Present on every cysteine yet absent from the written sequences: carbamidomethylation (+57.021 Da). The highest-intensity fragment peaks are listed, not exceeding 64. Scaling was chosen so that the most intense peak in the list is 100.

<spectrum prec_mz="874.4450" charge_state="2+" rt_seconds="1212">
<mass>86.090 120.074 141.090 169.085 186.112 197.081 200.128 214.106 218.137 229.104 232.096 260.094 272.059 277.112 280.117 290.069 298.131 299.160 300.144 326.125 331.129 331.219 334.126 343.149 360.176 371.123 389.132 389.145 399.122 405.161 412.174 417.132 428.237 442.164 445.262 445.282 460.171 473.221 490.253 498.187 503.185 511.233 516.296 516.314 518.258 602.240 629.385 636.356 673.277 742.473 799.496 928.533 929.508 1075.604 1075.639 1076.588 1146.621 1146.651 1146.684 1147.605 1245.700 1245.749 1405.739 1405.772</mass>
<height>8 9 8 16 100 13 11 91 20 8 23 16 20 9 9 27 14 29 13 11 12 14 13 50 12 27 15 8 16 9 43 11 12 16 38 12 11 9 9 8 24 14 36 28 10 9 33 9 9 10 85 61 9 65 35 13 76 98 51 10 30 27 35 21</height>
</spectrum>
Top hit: NVECVAFEGLLANLAK, confident
Calculated mass: 1746.8975 Da
Precursor mass error: -12.6 ppm
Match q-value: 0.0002
Organism: Helicobacter pylori
Order not shown by the fragments: N1-E3, N13-K16
What each peak is: 445.28 y4, 516.31 y5, 629.39 y6, 742.47 y7, 799.50 y8, 928.53 y9, 1075.60 y10, 1146.65 y11, 1245.70 y12, 1405.74 y13, 503.19 b4, 389.15 VEC internal

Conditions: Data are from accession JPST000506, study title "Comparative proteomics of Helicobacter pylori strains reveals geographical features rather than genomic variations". Recorded for this sample: organism: Helicobacter pylori. Digestion: trypsin.